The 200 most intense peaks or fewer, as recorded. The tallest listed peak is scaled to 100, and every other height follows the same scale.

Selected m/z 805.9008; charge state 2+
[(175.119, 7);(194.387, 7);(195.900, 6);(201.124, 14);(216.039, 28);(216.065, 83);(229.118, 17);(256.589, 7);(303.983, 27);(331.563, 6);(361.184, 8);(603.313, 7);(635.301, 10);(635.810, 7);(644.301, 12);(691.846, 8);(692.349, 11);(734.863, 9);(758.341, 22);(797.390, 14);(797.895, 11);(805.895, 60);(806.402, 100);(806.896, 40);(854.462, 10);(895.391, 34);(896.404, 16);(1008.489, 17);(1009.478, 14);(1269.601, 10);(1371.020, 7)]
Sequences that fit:
#1 DILNFLHNGPEGER (prob. 99%)
Modifications: none | Elemental formula: C70H107N21O23 | Theoretical neutral mass: 1609.7849 Da | Precursor error: +1.4 ppm | Protein match: P-type phospholipid transporter (abca4b, F1R045) | Residues: 477-490 | Organism: Danio rerio | Neutral mass: 1609.787 Da | Stretches of unproven order: D1-I2, N4-F5, G9-E11, G12-E13
Peak assignments:
mz,ion
806.402,parent^2 13C
805.895,parent^2
895.391,y8
758.341,y7
1008.489,y9
229.118,b2
201.124,a2
797.390,parent-NH3^2
644.301,y6
692.349,y12^2 13C
797.895,parent-NH3^2 13C
1269.601,y11
635.301,y11^2
361.184,y3
691.846,y12^2
175.119,y1
603.313,b5

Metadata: Taxon: Danio rerio. The sample: material: photoreceptor outer segments (retina); genotype: wild type sibling; time: adult, 5 months; extract: sucrose gradient enriched outer segments. The proteins were cleaved with trypsin. The mass spectrometer used was Q Exactive HF, with HCD as the fragmentation method.